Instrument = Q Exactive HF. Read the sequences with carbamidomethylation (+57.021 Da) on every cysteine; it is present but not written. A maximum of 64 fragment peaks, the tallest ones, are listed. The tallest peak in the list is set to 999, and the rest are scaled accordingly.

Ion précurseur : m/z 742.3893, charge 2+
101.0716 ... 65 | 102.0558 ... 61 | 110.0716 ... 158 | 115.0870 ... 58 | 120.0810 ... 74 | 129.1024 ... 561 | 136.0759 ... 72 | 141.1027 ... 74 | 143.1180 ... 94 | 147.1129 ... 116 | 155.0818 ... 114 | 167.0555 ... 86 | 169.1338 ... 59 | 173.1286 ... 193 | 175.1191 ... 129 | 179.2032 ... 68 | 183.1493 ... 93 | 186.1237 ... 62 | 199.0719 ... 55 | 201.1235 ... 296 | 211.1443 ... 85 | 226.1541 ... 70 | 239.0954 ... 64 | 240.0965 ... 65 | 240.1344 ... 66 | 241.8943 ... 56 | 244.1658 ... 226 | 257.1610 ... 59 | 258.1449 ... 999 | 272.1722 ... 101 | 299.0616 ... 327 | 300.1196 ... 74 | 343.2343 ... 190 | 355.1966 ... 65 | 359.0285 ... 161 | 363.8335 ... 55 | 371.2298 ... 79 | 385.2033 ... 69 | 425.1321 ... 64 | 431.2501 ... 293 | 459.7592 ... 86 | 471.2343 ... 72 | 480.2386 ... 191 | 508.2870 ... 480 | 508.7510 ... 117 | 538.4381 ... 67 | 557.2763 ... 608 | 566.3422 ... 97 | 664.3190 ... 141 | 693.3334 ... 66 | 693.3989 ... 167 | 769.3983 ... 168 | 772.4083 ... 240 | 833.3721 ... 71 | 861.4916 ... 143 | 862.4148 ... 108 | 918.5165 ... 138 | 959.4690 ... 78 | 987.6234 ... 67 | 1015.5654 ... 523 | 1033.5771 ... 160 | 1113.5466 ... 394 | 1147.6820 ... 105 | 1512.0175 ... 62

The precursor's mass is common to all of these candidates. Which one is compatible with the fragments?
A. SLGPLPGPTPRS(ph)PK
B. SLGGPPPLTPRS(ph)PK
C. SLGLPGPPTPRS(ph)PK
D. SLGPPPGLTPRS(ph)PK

Select C (SLGLPGPPTPRS(ph)PK). Ion matches (b and y): 8 for A, 5 for B, 12 for C and 6 for D.

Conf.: near certain, 98%
Annotated peaks: 258.1449 b3+, 557.2763 y10++, 129.1024 y1-H2O+, 1015.5654 y10-H3PO4+, 508.2870 y10-H3PO4++, 1113.5466 y10+, 201.1235 b2+, 431.2501 y8-H3PO4++, 244.1658 y2+, 173.1286 a2+, 480.2386 y8++, 343.2343 a4+, 693.3989 p-H3PO4++, 861.4916 y8-H3PO4+, 664.3190 y5+, 918.5165 y9-H3PO4+, 508.7510 y9++, 147.1129 y1+, 155.0818 internal-PG, 862.4148 y7+, 566.3422 y5-H3PO4+, 183.1493 internal-LP-CO, 459.7592 y9-H3PO4++, 211.1443 internal-LP, 371.2298 b4+, 959.4690 y8+, 471.2343 y8-H2O++, 226.1541 y2-H2O+, 240.1344 b3-H2O+